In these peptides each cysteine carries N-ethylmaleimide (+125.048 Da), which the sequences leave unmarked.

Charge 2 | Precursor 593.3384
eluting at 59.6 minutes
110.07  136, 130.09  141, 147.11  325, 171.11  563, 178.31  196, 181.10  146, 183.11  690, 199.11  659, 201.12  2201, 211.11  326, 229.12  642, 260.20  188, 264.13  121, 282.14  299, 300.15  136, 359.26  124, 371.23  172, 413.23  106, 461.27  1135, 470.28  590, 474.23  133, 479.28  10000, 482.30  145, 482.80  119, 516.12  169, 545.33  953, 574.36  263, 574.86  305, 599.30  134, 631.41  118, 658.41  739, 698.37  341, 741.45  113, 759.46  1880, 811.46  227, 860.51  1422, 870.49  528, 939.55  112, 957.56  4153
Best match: EVPTTLGEVIK, 99%
Formula: C53H92N12O18
Theoretical neutral mass: 1184.6653 Da
Backbone bonds with an ion: 9 of 10
Precursor neutral mass: 1184.662 Da
Order not shown by the fragments: E1-V2
Peak annotations:
- y9++, 479.28
- y9, 957.56
- a2, 201.12
- y7, 759.46
- y8, 860.51
- y5, 545.33
- y6, 658.41
- PT internal, 199.11
- b2, 229.12
- y9-H2O++, 470.28
- LG internal, 171.11
- b7, 698.37
- b2-H2O, 211.11
- y1, 147.11
- PTT-H2O internal, 282.14
- y2, 260.20
- y7-H2O++, 371.23
- PT-H2O internal, 181.10
- y1-NH3, 130.09
- PTT internal, 300.15
- PTTLGE internal, 599.30
- y3, 359.26
- y7-H2O, 741.45
- y9-H2O, 939.55

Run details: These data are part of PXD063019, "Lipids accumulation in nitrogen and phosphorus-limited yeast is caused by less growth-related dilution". Species listed for the study: Yarrowia lipolytica and Rhodotorula toruloides. Conditions of this sample: strain: IFO0880; material: cells; method: label-free data-dependent acquisition, Orbitrap Fusion Lumos. Cleavage enzyme: trypsin. The fragmentation method was HCD.